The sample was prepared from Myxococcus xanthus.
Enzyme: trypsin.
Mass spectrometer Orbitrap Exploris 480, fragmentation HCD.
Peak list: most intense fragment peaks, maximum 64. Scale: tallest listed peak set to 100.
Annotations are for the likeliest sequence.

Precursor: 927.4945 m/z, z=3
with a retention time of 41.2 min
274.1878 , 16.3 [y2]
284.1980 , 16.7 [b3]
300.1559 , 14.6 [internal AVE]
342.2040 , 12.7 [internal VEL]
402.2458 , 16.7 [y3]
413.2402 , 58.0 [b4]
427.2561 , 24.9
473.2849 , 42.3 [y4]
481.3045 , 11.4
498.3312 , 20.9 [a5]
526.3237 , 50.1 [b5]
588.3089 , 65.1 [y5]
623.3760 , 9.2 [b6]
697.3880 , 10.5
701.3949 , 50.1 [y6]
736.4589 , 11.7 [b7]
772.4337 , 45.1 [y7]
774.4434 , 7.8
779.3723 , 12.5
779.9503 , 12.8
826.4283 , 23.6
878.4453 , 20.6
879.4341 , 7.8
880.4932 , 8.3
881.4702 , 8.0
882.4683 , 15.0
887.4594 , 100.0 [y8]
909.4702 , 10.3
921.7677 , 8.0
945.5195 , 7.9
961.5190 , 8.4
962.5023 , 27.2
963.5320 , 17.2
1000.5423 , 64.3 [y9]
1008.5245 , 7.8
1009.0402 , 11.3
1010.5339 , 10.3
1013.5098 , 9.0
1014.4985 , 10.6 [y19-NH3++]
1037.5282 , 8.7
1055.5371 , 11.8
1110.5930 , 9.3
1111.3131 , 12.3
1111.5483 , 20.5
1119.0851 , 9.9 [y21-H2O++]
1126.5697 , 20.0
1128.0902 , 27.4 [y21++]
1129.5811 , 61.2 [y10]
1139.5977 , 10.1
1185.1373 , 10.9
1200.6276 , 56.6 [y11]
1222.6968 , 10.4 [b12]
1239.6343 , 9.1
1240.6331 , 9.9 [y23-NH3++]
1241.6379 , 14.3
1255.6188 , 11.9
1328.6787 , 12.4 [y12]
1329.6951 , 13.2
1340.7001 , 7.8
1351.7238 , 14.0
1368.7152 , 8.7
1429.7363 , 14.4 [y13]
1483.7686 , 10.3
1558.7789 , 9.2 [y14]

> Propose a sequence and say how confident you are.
{"LAVELPIGSTLQETQAELDALDAQVR": 0.99}

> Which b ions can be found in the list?
b3, b4, b5, b6, b7 and b12.

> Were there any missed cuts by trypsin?
There are none.